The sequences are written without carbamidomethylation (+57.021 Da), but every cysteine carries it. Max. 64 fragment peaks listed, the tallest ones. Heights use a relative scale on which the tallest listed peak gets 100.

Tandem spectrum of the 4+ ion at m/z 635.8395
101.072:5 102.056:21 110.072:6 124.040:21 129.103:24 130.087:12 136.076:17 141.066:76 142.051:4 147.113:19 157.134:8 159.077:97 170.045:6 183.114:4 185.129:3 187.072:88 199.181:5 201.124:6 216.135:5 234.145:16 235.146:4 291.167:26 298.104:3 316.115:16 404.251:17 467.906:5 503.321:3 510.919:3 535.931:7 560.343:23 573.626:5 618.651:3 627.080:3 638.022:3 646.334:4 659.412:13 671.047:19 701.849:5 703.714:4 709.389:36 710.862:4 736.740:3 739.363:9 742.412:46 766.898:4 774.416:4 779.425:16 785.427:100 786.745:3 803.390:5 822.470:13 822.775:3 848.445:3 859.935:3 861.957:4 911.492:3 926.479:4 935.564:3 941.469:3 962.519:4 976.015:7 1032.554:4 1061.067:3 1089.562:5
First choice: GEEVDVARAERQHQLYVGVLGSK - very high
Elemental formula: C109H178N34O36
Error: +5.7 ppm
Intensity explained: 74%
Neutral mass: 2539.329 Da
Interpreted peaks:
101.07 immonium Q
102.06 immonium E
110.07 immonium H
129.10 y_1-H2O
130.09 y_1-NH3
136.08 immonium Y
147.11 y_1
159.08 a_2
187.07 b_2
216.14 y_2-H2O
234.15 y_2
291.17 y_3
298.10 b_3-H2O
316.12 b_3
404.25 y_4
503.32 y_5
535.93 b_14+++
560.34 y_6
573.63 b_15+++
638.02 y_17+++
659.41 y_7
671.05 y_18+++
709.39 y_19+++
739.36 b_13++
742.41 y_20+++
785.43 y_21+++
803.39 b_14++
822.47 y_8
859.94 b_15++
935.56 y_9
941.47 b_16++

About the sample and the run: The origin of the sample is Homo sapiens. Sample conditions: method: Q Exactive, LC-MS/MS. Digested with trypsin. Fragmentation used: HCD.